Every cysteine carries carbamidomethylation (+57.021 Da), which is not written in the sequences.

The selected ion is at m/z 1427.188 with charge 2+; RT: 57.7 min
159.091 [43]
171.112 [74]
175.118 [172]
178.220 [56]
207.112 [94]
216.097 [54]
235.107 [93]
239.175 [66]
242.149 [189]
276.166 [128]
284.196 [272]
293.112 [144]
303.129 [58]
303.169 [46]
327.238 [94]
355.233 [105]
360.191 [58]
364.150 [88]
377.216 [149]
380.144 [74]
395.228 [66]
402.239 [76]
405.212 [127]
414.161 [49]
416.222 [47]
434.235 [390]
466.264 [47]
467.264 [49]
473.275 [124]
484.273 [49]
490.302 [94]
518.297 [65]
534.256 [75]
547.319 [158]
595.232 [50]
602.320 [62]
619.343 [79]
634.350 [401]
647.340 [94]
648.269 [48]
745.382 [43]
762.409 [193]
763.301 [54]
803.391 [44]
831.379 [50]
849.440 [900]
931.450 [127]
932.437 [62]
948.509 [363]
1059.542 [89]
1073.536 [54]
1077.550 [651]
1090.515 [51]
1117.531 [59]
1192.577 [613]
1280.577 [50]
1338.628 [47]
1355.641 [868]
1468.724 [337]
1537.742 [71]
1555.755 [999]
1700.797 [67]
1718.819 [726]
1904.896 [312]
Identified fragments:
159.091  imm. W
171.112  b2
175.118  y1
207.112  internal AY-CO
216.097  internal NT
235.107  internal AY
242.149  internal GLA
276.166  y2
284.196  b3
293.112  internal YE
303.129  internal SNT
327.238  a4
355.233  b4
364.150  internal AYE
377.216  y3
380.144  internal YES
405.212  internal GLAY
416.222  y4-H2O
434.235  y4
490.302  a5
518.297  b5
547.319  y5
619.343  a6
634.350  y6
647.340  b6
745.382  y7-NH3
762.409  y7
831.379  b8-NH3
849.440  y8
931.450  b9-H2O
932.437  b9-NH3
948.509  y9
1059.542  y10-H2O
1077.550  y10
1117.531  b10-H2O
1192.577  y11
1355.641  y12
1468.724  y13
1537.742  y14-H2O
1555.755  y14
1700.797  y15-H2O
1718.819  y15
1904.896  y16
Likeliest peptide: LGLAYESNTWYSLYDEVSQSLGTTR, 0.90
Mods: none | Formula: C127H189N31O44 | Calculated mass: 2852.3505 Da | Bond coverage: 21 of 24 | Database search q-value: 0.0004 | Source protein: Membrane protein involved in aromatic hydrocarbon degradation (Fjoh_4941, A5FA29) | Protein positions: 303-327 | Order not fixed by the main ion series: L1-G2, S7-T9

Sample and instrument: The sample was taken from Flavobacterium johnsoniae UW101. Sample details: strain: UW101; extract: SDS-PAGE gel bands, trypsin digest. Proteins were digested with trypsin. The instrument in this experiment was Orbitrap Fusion Lumos.